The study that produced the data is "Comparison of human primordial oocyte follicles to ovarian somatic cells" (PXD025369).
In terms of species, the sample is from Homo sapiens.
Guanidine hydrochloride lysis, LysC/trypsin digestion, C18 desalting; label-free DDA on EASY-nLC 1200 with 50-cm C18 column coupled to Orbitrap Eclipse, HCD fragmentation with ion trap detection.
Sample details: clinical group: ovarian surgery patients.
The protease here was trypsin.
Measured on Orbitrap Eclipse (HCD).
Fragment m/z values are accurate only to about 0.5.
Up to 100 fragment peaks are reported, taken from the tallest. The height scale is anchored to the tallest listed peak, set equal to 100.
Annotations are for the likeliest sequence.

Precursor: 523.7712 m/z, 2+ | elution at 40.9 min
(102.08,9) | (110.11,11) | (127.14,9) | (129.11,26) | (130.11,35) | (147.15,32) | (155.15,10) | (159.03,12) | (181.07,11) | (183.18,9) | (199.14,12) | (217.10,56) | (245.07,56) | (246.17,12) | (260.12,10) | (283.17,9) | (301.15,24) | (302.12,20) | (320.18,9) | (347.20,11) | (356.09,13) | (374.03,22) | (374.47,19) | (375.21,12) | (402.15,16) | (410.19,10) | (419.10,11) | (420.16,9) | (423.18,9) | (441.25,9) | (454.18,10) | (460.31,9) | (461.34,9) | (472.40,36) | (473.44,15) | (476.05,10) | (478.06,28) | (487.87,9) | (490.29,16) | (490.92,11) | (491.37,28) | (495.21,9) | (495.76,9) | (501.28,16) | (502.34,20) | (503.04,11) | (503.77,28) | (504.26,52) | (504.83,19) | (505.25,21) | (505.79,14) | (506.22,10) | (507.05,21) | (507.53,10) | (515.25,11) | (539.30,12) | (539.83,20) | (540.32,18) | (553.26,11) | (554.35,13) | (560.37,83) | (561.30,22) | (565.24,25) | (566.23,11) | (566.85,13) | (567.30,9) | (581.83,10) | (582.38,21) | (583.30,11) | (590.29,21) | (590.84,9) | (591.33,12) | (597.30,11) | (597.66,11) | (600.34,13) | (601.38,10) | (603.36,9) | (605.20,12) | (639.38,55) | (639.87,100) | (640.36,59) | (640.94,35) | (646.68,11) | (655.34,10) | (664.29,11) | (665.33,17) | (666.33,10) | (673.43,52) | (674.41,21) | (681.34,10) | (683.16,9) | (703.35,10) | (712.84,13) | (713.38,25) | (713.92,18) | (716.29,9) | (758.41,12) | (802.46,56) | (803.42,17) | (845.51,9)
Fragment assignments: 147.15 y1; 260.12 y2; 560.37 y6; 673.43 y7; 802.46 y8; 245.07 b2; 374.03 b3; 716.29 b7; 129.11 y1-H2O; 130.11 y1-NH3; 356.09 b3-H2O; 217.10 a2; 561.30 y6 isotope; 674.41 y7 isotope; 803.42 y8 isotope
Peptide: DEEISAAAIK
Assignment confidence: confident, 99%
Precursor mass error: -1.2 ppm | Share of listed intensity explained: 27% | Bonds covered: 6 of 9 | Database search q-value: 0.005 | Protein's organism: Homo sapiens | Neutral mass: 1045.528 Da